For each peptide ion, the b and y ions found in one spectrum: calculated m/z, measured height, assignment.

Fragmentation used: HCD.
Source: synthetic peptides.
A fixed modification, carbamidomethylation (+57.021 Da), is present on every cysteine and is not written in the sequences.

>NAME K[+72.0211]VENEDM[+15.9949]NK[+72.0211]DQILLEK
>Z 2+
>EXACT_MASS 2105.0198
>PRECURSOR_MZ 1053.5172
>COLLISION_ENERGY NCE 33
M/Z, relative abundance, ion
147.113, 45.1, y1
276.155, 46.3, y2
300.192, 77.7, b2
389.239, 82.5, y3
429.234, 55.8, b3
502.324, 100.0, y4
615.408, 30.3, y5
624.774, 9.5, b9^2
672.320, 20.6, b5
743.466, 33.0, y6
858.493, 50.0, y7
1058.609, 19.4, y8
1172.652, 22.4, y9
1319.688, 17.2, y10

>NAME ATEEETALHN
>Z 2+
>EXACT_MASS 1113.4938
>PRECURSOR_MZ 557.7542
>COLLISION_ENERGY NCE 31
M/Z, relative abundance, ion
133.061, 20.0, y1
173.092, 74.0, b2
270.120, 94.0, y2
302.135, 14.0, b3
383.204, 51.0, y3
431.177, 13.0, b4
454.241, 54.0, y4
471.712, 7.0, y8^2
522.236, 19.0, y9^2
555.289, 96.0, y5
560.220, 5.0, b5
684.331, 77.0, y6
813.374, 100.0, y7
942.416, 91.0, y8

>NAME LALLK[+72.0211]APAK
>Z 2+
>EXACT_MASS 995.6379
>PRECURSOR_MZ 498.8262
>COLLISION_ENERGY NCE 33
M/Z, relative abundance, ion
147.113, 17.2, y1
185.128, 84.6, b2
218.150, 5.2, y2
293.682, 2.0, y5^2
298.213, 25.9, b3
315.203, 100.0, y3
350.224, 7.3, y6^2
386.240, 58.4, y4
406.766, 8.0, y7^2
586.356, 80.4, y5
699.440, 81.4, y6
812.524, 72.3, y7
883.561, 35.0, y8

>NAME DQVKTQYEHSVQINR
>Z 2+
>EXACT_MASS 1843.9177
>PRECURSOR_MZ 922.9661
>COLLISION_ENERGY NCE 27
M/Z, relative abundance, ion
175.119, 10.0, y1
244.093, 100.0, b2
289.162, 20.0, y2
343.161, 40.0, b3
402.246, 10.0, y3
530.305, 30.0, y4
572.304, 20.0, b5
687.842, 10.0, y11^2
716.405, 40.0, y6
751.889, 70.0, y12^2
801.423, 50.0, y13^2
853.464, 60.0, y7
863.426, 10.0, b7
865.453, 50.0, y14^2
982.506, 40.0, y8
992.468, 10.0, b8
1129.527, 20.0, b9
1145.570, 50.0, y9
1273.628, 50.0, y10
1374.676, 100.0, y11
1502.771, 30.0, y12

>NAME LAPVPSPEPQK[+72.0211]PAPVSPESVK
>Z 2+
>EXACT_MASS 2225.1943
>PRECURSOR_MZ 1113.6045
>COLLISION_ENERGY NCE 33
M/Z, relative abundance, ion
147.113, 18.4, y1
185.128, 9.4, b2
282.181, 30.5, b3
381.250, 13.6, b4
559.309, 33.3, y5
646.341, 23.2, y6
718.393, 52.1, y13^2
831.441, 36.3, y15^2
842.462, 52.0, y8
923.483, 63.7, y17^2
1010.552, 100.0, y10
1021.544, 9.3, y19^2
1210.668, 16.5, y11
1435.779, 54.0, y13
1661.875, 26.1, y15
1845.959, 28.1, y17

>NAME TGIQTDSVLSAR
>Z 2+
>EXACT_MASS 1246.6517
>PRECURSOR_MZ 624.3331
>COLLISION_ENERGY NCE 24
M/Z, relative abundance, ion
159.076, 5.0, b2
175.119, 4.0, y1
246.156, 6.0, y2
272.160, 29.0, b3
333.188, 26.0, y3
400.219, 26.0, b4
446.272, 25.0, y4
488.757, 31.0, y9^2
501.267, 9.0, b5
545.299, 19.0, y10^2
545.341, 8.0, y5
573.809, 3.0, y11^2
616.294, 7.0, b6
632.373, 23.0, y6
703.326, 2.0, b7
747.400, 41.0, y7
802.394, 4.0, b8
848.447, 100.0, y8
915.478, 4.0, b9
976.506, 73.0, y9
1089.590, 2.0, y10
1146.611, 1.0, y11

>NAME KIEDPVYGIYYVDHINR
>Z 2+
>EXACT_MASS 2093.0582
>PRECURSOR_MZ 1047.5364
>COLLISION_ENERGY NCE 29
M/Z, relative abundance, ion
175.119, 13.9, y1
242.186, 8.3, b2
289.162, 8.3, y2
371.229, 16.7, b3
402.246, 5.6, y3
486.256, 100.0, b4
539.305, 80.6, y4
654.332, 13.9, y5
682.377, 19.4, b6
706.852, 5.6, y11^2
753.400, 8.3, y6
804.912, 25.0, y13^2
845.440, 13.9, b7
862.426, 5.6, y14^2
902.462, 5.6, b8
903.459, 2.8, b15^2
916.464, 16.7, y7
926.947, 8.3, y15^2
983.489, 8.3, y16^2
1015.546, 13.9, b9
1079.527, 33.3, y8
1192.611, 5.6, y9
1249.632, 38.9, y10
1412.696, 16.7, y11
1608.817, 13.9, y13

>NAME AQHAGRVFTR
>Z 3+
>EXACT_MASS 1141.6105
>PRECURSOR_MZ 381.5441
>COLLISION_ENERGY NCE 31
M/Z, relative abundance, ion
175.119, 11.0, y1
200.103, 8.0, b2
276.167, 3.0, y2
337.162, 4.0, b3
368.217, 18.0, y6^2
403.735, 65.0, y7^2
423.235, 7.0, y3
472.265, 100.0, y8^2
522.303, 6.0, y4
536.294, 12.0, y9^2

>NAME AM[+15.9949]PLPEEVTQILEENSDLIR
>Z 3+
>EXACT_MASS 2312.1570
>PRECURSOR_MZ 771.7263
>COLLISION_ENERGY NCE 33
M/Z, relative abundance, ion
175.119, 27.1, y1
219.080, 33.6, b2
288.203, 8.4, y2
316.133, 2.7, b3
401.287, 23.6, y3
429.217, 25.3, b4
516.314, 6.6, y4
603.346, 13.0, y5
655.312, 4.2, b6
665.354, 14.6, y11^2
717.389, 28.4, y6
784.355, 26.0, b7
846.432, 46.4, y7
883.423, 14.0, b8
894.455, 12.6, y15^2
942.981, 2.9, y16^2
975.474, 94.7, y8
984.471, 5.2, b9
1088.558, 100.0, y9
1112.529, 11.6, b10
1201.642, 29.9, y10
1225.613, 5.1, b11
1329.701, 10.7, y11
1430.749, 13.6, y12
1529.817, 3.2, y13
1884.955, 3.2, y16

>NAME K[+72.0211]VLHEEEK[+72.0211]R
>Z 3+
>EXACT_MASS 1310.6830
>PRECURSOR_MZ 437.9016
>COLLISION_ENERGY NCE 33
M/Z, relative abundance, ion
175.119, 43.0, y1
275.671, 11.0, b4^2
300.192, 10.8, b2
340.192, 2.5, b5^2
375.235, 32.8, y2
413.276, 5.8, b3
450.215, 100.0, y6^2
504.278, 21.9, y3
506.757, 17.8, y7^2
550.335, 8.3, b4
556.291, 12.4, y8^2
633.320, 44.9, y4
762.363, 73.4, y5
899.422, 15.6, y6